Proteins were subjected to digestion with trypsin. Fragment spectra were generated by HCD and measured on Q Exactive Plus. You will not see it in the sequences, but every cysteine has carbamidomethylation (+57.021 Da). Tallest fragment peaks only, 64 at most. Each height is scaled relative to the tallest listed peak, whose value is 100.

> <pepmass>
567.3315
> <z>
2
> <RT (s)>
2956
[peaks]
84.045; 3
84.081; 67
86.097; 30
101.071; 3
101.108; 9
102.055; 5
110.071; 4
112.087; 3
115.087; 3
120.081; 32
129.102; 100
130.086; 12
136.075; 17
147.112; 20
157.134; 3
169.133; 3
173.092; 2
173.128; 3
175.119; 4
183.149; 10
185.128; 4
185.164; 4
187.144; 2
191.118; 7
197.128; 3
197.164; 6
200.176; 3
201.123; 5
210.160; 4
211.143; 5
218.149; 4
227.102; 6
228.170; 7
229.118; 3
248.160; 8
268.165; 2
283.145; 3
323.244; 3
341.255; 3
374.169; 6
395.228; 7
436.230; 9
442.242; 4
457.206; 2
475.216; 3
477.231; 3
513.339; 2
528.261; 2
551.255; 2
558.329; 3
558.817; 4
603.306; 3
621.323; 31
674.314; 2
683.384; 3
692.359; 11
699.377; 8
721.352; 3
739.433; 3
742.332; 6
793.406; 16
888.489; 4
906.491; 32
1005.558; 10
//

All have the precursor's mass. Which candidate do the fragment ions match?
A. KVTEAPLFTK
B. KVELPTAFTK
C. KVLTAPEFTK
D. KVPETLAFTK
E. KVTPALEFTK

Pick C, KVLTAPEFTK. Matching the b and y ions to the spectrum gives 7 for A, 7 for B, 12 for C, 7 for D and 7 for E.

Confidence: 0.99
Marked peaks: immonium E-H2O (84.045), immonium K-NH3 (84.081), immonium L/I (86.097), a_1 (101.108), immonium E (102.055), immonium F (120.081), y_1-H2O (129.102), y_1-NH3 (130.086), y_1 (147.112), TA internal (173.092), a_2 (200.176), b_2-H2O (210.160), b_2-NH3 (211.143), PE internal (227.102), b_2 (228.170), y_2 (248.160), b_3-H2O (323.244), b_3 (341.255), PEF internal (374.169), y_3 (395.228), PEFT internal (475.216), b_5 (513.339), prec-H2O(2+) (558.329), prec-NH3(2+) (558.817), y_5-H2O (603.306), y_5 (621.323), y_6 (692.359), b_7 (739.433), y_7 (793.406), y_8 (906.491), y_9 (1005.558)